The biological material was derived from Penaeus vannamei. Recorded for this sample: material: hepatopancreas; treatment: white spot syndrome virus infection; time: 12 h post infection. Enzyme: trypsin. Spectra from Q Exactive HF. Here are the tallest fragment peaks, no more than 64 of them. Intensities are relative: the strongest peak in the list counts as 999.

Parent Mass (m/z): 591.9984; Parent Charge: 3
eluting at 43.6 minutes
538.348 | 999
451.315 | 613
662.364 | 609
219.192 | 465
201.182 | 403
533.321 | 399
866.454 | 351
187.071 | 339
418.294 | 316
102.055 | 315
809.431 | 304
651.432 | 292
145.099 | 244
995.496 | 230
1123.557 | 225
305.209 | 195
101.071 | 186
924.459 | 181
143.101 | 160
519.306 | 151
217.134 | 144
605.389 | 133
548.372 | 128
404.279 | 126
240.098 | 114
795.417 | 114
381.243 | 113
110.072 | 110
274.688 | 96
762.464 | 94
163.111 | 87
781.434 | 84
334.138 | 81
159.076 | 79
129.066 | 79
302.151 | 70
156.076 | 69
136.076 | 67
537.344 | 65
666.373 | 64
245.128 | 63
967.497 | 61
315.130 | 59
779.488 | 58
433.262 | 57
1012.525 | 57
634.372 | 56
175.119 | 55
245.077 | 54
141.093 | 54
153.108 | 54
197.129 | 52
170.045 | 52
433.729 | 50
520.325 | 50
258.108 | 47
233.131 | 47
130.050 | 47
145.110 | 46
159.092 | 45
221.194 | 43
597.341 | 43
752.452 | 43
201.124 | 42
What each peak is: [(451.315, "y1"), (538.348, "y2"), (651.432, "y3"), (779.488, "y4"), (418.294, "b1"), (533.321, "b2"), (662.364, "b3"), (809.431, "b4"), (866.454, "b5"), (995.496, "b6"), (1123.557, "b7"), (762.464, "y4-NH3"), (381.243, "y4-H2O^2"), (634.372, "a3"), (781.434, "a4"), (967.497, "a6"), (159.076, "internal GE-CO"), (187.071, "internal GE"), (201.124, "internal LS"), (240.098, "internal EQ-H2O"), (245.077, "internal DE"), (258.108, "internal EQ"), (315.130, "internal GEQ"), (334.138, "internal EFG"), (101.071, "immonium Q"), (102.055, "immonium E"), (305.209, "whole tag")]
Matches:
1. [iTRAQ8plex]-LDEFGEQLSK[iTRAQ8plex], 0.99
Calculated mass: 1772.9770 Da
Mass error: -2.0 ppm
Cleavages seen: 9 of 9
Precursor neutral mass: 1772.973 Da
Residues the ladder does not order: none